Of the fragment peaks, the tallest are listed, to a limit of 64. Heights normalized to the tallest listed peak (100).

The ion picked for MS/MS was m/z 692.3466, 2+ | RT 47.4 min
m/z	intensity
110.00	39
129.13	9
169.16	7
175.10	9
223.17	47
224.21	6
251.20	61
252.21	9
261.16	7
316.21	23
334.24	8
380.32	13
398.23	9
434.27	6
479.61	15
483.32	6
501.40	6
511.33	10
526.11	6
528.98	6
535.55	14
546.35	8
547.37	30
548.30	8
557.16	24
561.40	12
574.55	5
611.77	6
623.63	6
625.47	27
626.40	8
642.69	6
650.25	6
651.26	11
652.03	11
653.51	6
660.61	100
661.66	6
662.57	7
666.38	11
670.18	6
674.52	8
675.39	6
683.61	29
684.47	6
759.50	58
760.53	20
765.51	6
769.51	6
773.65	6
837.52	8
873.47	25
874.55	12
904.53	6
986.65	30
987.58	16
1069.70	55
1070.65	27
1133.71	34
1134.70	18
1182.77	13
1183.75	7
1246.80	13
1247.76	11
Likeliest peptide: HLM[+15.9949]LNPDIC[+57.0215]VR (confidence 0.99)
Mods: oxidation on M3 and carbamidomethylation on C9
Matched intensity: 50%
Bond coverage: 9 of 10
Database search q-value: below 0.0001
Annotated peaks: y1 at 175.10, a2 at 223.17, b2 at 251.20, b3-H2O or y6 2+ at 380.32, b3 at 398.23, y3 at 434.27, a4 at 483.32, b4 at 511.33, y4 at 547.37, y4 M+1 at 548.30, b5 at 625.47, b5 M+1 at 626.40, y5 at 662.57, parent-H2O 2+ at 683.61, y6 at 759.50, y6 M+1 at 760.53, b7 at 837.52, y7 at 873.47, y7 M+1 at 874.55, y8 at 986.65, y8 M+1 at 987.58, y9 at 1133.71, y9 M+1 at 1134.70, y10 at 1246.80, y10 M+1 at 1247.76

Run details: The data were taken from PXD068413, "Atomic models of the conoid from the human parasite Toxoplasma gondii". Sample from Toxoplasma gondii. Cleaved with trypsin. Note that the instrument was Orbitrap Eclipse. Fragments were measured at unit resolution, so match them within 0.5 m/z.